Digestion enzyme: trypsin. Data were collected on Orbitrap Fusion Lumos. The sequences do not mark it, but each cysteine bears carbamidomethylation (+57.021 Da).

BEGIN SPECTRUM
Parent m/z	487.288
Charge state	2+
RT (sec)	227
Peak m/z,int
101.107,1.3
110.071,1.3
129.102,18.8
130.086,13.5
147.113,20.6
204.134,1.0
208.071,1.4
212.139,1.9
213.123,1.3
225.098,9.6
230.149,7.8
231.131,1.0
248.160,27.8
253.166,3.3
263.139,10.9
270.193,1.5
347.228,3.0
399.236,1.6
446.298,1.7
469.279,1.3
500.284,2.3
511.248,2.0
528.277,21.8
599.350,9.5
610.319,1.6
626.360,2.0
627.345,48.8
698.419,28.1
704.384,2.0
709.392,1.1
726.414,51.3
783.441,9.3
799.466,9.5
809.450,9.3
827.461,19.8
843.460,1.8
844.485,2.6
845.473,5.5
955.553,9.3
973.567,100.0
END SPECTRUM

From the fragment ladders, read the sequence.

For precursor m/z 487.288 and charge 2+: neutral mass 972.561 Da.

y ions, from the C-terminus, starting at water plus a proton (19.018):
y1 147.113: +128.095 = K
y2 248.160: +101.047 = T
y3 347.228: +99.068 = V
y4 446.298: +99.070 = V
y6 704.384: +258.086 = maybe E + E
Remainder from the last y ion to MH+: 269.18 = a gap that could be L/I + R

b ions in order from the N-terminus, measured from a proton (1.007):
b2 270.193: +269.186 = a gap that could be L/I + R
b3 399.236: +129.043 = E
b4 528.277: +129.041 = E
b5 627.345: +99.068 = V
b6 726.414: +99.069 = V
b7 827.461: +101.047 = T
How far from the last b ion to MH+ minus water? 128.10 = K

What the steps support is [gap 269.186]EEVVTK; they leave the rest open.

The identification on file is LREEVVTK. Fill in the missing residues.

LR weighs 269.185, for the gap of 269.186.
Its calculated mass is 972.560 Da, and the precursor gives 972.561.

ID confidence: 0.99
Assigned peaks: K immonium (101.11); y1-H2O (129.10); y1-NH3 (130.09); y1 (147.11); y2-H2O (230.15); y2-NH3 (231.13); y2 (248.16); b2-NH3 (253.17); b2 (270.19); y3 (347.23); b3 (399.24); y4 (446.30); a4 (500.28); b4-NH3 (511.25); b4 (528.28); a5 (599.35); b5-NH3 (610.32); b5 (627.35); a6 (698.42); y6 (704.38); b6-NH3 (709.39); b6 (726.41); a7 (799.47); b7-H2O (809.45); b7 (827.46); y7-NH3 (843.46); prec (973.57)